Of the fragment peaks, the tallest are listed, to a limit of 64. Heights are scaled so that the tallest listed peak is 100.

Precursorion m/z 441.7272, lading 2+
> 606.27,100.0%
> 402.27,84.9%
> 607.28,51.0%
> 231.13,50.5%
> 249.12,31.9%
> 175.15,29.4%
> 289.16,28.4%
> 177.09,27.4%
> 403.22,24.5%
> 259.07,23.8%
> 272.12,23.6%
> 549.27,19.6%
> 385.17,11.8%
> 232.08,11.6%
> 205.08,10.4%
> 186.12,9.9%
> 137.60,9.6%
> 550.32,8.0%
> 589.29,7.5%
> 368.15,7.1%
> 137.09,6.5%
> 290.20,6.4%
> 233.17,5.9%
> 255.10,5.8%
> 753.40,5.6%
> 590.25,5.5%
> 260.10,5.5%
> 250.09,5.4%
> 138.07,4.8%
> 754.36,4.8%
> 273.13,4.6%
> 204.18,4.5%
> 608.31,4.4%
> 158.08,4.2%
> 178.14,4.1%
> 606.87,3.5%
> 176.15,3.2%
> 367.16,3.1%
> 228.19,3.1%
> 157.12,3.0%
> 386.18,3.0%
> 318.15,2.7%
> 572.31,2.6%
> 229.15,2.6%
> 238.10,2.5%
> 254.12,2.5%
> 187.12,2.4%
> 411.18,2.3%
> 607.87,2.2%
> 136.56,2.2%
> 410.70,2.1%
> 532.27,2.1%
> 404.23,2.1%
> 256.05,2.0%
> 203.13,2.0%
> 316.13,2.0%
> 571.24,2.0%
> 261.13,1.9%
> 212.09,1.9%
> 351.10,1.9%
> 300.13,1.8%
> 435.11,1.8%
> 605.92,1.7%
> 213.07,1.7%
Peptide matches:
1. EFGFLNR | very high, 99%
Modifications: none | Elemental formula: C41H59N11O11 | Backbone bonds with an ion: 6 of 6 | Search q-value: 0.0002 | Order not shown by the fragments: none
Peak assignments: 606.27 y5+, 402.27 y3+, 249.12 a2+, 175.15 y1+, 289.16 y2+, 403.22 y3+ iso1, 259.07 b2-H2O+, 272.12 y2-NH3+, 549.27 y4+, 385.17 y3-NH3+, 550.32 y4+ iso1, 589.29 y5-NH3+, 753.40 y6+, 158.08 y1-NH3+, 157.12 y1-H2O+, 386.18 y3-NH3+ iso1, 532.27 y4-NH3+, 316.13 b3-H2O+

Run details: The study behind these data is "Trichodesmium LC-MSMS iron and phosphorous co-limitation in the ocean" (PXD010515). Derived from Trichodesmium erythraeum IMS101. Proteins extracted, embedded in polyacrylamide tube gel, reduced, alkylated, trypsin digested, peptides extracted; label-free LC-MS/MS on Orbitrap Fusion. Sample details: strain: IMS101. The sample was digested using trypsin. Run on Orbitrap Fusion. The fragment scans are low resolution (about ±0.5 m/z).